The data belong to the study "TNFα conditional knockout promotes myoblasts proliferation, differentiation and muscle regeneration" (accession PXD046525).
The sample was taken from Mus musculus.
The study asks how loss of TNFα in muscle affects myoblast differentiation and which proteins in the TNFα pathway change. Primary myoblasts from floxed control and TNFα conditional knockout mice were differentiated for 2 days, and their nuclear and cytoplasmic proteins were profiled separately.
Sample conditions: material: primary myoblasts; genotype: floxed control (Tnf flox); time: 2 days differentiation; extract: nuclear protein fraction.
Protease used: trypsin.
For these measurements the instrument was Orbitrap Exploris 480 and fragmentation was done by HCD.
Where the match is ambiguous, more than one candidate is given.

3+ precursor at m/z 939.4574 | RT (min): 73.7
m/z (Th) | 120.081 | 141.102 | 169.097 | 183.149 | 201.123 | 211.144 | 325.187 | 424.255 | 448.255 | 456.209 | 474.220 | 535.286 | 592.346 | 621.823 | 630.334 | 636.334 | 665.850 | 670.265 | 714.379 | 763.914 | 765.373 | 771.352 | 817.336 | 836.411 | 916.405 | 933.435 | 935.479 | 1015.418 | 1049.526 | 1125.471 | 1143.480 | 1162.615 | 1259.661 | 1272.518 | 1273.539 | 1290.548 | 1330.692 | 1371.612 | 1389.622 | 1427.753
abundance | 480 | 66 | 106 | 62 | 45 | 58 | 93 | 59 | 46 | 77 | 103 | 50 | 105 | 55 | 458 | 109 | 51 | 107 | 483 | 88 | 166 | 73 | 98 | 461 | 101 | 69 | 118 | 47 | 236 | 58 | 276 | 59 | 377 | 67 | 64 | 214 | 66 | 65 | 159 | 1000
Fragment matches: 120.081 immonium F | 141.102 internal PA-CO | 169.097 internal PA | 183.149 internal PL-CO | 201.123 b2 | 211.144 internal PL | 325.187 internal PLN | 424.255 internal PLNV | 448.255 y4 | 456.209 b5-H2O | 474.220 b5 | 535.286 y5 | 592.346 internal PAPLNV | 621.823 y12-NH3++ | 630.334 y12++ | 636.334 y6 | 665.850 y13++ | 670.265 internal PAEDEQ | 714.379 y14++ | 763.914 y15++ | 765.373 y7 | 771.352 b8 | 836.411 y8 | 935.479 y9 | 1015.418 b10 | 1049.526 y10 | 1125.471 b11-H2O | 1143.480 b11 | 1162.615 y11 | 1259.661 y12 | 1290.548 b12 | 1330.692 y13 | 1371.612 b13-H2O | 1389.622 b13 | 1427.753 y14
Matches:
1) LSDASPAEDEQFVPAPLNVAETSSSVR - 99%
Modifications: none; Formula: C120H190N32O46; Intensity explained: 94%; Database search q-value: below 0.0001; Protein: Kinectin (Ktn1, Q61595); Species: Mus musculus; Observed mass: 2815.350 Da; Order taken from the database: L1-S2, D3-S5, P6-E8, D9-E10, S24-R27